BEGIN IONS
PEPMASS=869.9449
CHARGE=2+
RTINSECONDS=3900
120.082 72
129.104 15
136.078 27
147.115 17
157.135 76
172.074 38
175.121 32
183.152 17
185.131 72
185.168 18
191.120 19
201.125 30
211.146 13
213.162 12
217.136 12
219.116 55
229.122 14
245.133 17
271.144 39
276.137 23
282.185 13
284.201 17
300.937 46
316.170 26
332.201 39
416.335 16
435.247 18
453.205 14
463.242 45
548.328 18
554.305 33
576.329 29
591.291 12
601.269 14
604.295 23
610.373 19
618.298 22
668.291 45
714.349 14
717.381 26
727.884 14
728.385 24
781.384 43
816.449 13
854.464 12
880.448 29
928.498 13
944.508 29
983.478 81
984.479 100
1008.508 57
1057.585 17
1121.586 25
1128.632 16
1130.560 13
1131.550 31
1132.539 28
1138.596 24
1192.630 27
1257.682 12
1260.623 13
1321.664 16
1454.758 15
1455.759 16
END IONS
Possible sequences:
1) GNVFEAIQVLSQMM[Oxidation]R - low, 50%
2) GNVFEAIQVLSQM[Oxidation]MR - low, 45%
These differ only in where the modification sits.
From protein: Putative gluconeogenesis factor (RAK27_08760, A0AAW9K2P0) | Species: Carnobacterium maltaromaticum | Observed mass: 1737.875 Da
What each peak is (first sequence): 120.082 -> imm. F, 1008.508 -> y8, 668.291 -> y5, 781.384 -> y6, 271.144 -> b3, 172.074 -> b2, 175.121 -> y1, 880.448 -> y7, 944.508 -> y8-CH4SO, 1192.630 -> y10, 717.381 -> y6-CH4SO, 1121.586 -> y9, 604.295 -> y5-CH4SO, 618.298 -> b6, 1128.632 -> y10-CH4SO, 1321.664 -> y11, 453.205 -> y3, 601.269 -> b6-NH3, 714.349 -> b7-NH3, 816.449 -> y7-CH4SO, 1257.682 -> y11-CH4SO

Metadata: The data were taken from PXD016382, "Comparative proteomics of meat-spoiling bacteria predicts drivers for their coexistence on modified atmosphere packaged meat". Enzyme: trypsin. Fragmentation by HCD; spectra measured on Q Exactive HF-X.